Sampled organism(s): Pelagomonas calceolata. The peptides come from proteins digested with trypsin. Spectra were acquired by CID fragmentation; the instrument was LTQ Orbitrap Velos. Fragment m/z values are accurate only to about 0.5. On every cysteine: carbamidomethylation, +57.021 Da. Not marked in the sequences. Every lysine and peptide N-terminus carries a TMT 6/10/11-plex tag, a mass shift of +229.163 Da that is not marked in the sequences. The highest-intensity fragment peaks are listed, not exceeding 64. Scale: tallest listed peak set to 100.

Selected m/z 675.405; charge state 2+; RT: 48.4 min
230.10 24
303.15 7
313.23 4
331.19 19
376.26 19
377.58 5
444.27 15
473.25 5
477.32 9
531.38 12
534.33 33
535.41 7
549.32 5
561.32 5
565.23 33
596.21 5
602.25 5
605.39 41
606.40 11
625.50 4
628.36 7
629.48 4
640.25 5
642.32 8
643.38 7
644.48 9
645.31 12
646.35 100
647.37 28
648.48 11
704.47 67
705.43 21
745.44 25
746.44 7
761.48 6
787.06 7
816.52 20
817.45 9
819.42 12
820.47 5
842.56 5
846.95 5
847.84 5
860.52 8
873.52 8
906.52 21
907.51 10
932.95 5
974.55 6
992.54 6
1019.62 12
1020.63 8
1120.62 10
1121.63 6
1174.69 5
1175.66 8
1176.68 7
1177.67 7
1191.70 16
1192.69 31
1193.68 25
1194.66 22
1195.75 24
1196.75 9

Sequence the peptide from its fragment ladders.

Precursor m/z 675.405, charge 2+, neutral mass 1348.795 Da.

y series, C-terminal end first, starting from the mass of water plus a proton (19.018):
y1 376.26: +357.24 = K(+229.16)
y2 477.32: +101.06 = T
y3 534.33: +57.01 = G
y4 605.39: +71.06 = A
y5 704.47: +99.08 = V
y6 819.42: +114.95 = D
y7 906.52: +87.10 = S
y8 1019.62: +113.10 = L/I
MH+ exceeds the last y ion by 330.18, corresponding to T with the terminal +229.16

b fragments, read from the N-terminus, starting with one proton (1.007):
b1 331.19: +330.18 = T with the terminal +229.16
b2 444.27: +113.08 = L/I
b3 531.38: +87.11 = S
b4 646.35: +114.97 = D
b5 745.44: +99.09 = V
b6 816.52: +71.08 = A
b7 873.52: +57.00 = G
b8 974.55: +101.03 = T
Remaining mass between the last b ion and MH+ - H2O: 357.24 = K(+229.16)

TLSDVAGTK is the matched peptide, and its calculated mass is 1348.797 Da. The mass differences alone cannot distinguish L from I.

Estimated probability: 99%
Explained peaks: 331.19 b1, 376.26 y1, 444.27 b2, 477.32 y2, 531.38 b3, 534.33 y3, 535.41 y3 iso1, 605.39 y4, 606.40 y4 iso1, 628.36 b4-H2O, 646.35 b4, 647.37 b4 iso1, 704.47 y5, 705.43 y5 iso1, 745.44 b5, 746.44 b5 iso1, 816.52 b6, 817.45 b6 iso1, 819.42 y6, 820.47 y6 iso1, 873.52 b7, 906.52 y7, 907.51 y7 iso1, 974.55 b8, 1019.62 y8, 1020.63 y8 iso1